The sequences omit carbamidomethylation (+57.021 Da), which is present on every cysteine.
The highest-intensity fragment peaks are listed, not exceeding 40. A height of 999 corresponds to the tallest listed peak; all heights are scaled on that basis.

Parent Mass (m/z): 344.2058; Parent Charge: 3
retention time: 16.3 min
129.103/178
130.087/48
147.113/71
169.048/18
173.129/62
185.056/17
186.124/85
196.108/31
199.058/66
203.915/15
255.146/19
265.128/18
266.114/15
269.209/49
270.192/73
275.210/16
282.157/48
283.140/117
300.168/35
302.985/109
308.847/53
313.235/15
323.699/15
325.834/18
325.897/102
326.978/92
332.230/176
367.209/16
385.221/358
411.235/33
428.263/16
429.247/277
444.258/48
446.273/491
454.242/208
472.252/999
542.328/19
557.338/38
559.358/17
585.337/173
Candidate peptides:
1) RLDSLNGKK (0.99)
Modifications: none
Molecular formula: C43H79N15O14
Monoisotopic mass: 1029.5931 Da
Bond coverage: 7 of 8
Protein match: RCC1 and BTB domain-containing protein 2 (RCBTB2, O95199)
Species: Homo sapiens
Measured neutral mass: 1029.596 Da
Residues whose order the peaks leave open: R1-L2
Assignments: y1-H2O at 129.103 | y1-NH3 at 130.087 | y1 at 147.113 | int. GK at 186.124 | b2 at 270.192 | y2 at 275.210 | int. NGK at 300.168 | y6²⁺ at 323.699 | y3 at 332.230 | b3-H2O at 367.209 | b3 at 385.221 | y4-H2O at 428.263 | y4-NH3 at 429.247 | a4 at 444.258 | y4 at 446.273 | b4-H2O at 454.242 | b4 at 472.252 | y5-NH3 at 542.328 | a5 at 557.338 | y5 at 559.358 | b5 at 585.337

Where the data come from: Sample origin: Homo sapiens. Proteolysis: trypsin. Fragmentation used: HCD.